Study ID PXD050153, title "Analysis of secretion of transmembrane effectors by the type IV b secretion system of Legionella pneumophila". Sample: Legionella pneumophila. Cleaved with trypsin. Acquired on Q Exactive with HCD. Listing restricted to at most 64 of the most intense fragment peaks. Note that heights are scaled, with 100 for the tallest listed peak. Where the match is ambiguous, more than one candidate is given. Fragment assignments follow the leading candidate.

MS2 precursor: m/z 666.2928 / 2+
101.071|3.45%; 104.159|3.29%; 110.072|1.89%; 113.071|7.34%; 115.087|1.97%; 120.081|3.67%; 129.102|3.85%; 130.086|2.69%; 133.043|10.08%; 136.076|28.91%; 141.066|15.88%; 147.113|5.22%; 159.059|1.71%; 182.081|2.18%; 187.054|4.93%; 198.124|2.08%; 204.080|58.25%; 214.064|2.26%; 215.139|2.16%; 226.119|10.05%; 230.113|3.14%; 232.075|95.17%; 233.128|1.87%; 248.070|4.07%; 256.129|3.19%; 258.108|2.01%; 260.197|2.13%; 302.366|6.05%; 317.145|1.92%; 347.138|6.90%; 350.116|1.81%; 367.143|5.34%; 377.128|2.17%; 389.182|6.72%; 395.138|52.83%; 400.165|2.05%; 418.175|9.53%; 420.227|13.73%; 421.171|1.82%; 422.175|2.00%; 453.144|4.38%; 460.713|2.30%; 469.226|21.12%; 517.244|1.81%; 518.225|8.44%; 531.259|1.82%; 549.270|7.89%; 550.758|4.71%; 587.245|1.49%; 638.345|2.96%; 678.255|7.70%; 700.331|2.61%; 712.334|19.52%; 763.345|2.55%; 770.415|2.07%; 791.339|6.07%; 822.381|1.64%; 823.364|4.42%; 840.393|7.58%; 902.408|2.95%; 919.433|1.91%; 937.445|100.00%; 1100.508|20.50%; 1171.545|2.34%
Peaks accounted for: y1 +K 147.113; y2 +I 260.197; y3 +C[+57.0215] 420.227; y4 +E 549.270; y5 +Y 712.334; y6 +Q 840.393; y7 +P 937.445; y7^2+ 469.226; y8 +Y 1100.508; y8^2+ 550.758; y9 +A 1171.545; b2 +C[+57.0215]A 232.075; b3 +Y 395.138; y1-H2O 129.102; y1-NH3 130.086; y4-H2O 531.259; y6-H2O 822.381; y6-NH3 823.364; y7-H2O 919.433; y7-NH3^2+ 460.713; b2-H2O 214.064; b3-H2O 377.128; a1 133.043; a2 204.080; a3 367.143; internal-PQ-CO 198.124; internal-PQ 226.119; internal-YPQ 389.182; internal-QYE 421.171; internal-YEC[+57.0215] 453.144; internal-PQYE 518.225; internal-PQYEC[+57.0215] 678.255; internal-PQYEC[+57.0215]I 791.339; immonium Q 101.071; immonium Y 136.076
Sequence: C[+57.0215]AYPQYEC[+57.0215]IK
Reliability: secure
Modified residues: carbamidomethylation on C1 and carbamidomethylation on C8
Molecular formula: C58H86N14O18S2
Calculated mass: 1330.5686 Da
Matched intensity: 83%
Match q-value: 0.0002
Neutral mass: 1330.571 Da
Termini: one end was not made by the enzyme
Order not shown by the fragments: none